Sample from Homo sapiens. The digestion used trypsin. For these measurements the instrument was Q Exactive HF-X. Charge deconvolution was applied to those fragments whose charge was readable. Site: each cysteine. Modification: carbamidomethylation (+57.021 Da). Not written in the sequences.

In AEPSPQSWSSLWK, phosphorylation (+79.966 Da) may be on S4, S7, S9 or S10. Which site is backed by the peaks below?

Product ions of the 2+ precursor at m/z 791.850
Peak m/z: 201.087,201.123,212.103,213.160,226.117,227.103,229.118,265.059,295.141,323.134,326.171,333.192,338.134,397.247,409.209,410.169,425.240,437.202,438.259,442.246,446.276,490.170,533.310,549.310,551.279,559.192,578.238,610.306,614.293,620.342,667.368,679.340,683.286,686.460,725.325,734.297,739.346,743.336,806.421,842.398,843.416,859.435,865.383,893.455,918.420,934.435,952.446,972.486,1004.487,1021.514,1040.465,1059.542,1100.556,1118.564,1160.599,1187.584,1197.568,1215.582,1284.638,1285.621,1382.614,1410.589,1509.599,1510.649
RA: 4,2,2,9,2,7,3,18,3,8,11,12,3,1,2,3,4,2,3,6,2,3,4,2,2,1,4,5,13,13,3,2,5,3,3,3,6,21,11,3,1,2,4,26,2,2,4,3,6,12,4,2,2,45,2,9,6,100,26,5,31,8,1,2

The fragment evidence, y7 at 893.455, y8 at 1021.514 and y9 at 1118.564, agrees with S4 but not with S7. The site that agrees with y5 at 620.342, y7 at 893.455 and y9 at 1118.564 is S4 and not S9. Judged by y5 at 620.342, y7 at 893.455 and y9 at 1118.564, the fit is to S4 and not to S10. The modified site is S4, giving AEPS[+79.9663]PQSWSSLWK.

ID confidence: 99%
Fragment matches: 333.192 (y2), 446.276 (y3), 533.310 (y4), 620.342 (y5), 806.421 (y6), 893.455 (y7), 1021.514 (y8), 1118.564 (y9), 1382.614 (y11), 201.087 (b2), 1004.487 (y8-NH3), 1100.556 (y9-H2O), 1187.584 (y10-H3PO4), 1284.638 (y11-H3PO4), 865.383 (b8-H3PO4), 201.123 (internal SL), 226.117 (internal PQ), 227.103 (internal EP), 265.059 (internal PS[+79.9663]), 490.170 (internal PS[+79.9663]PQ)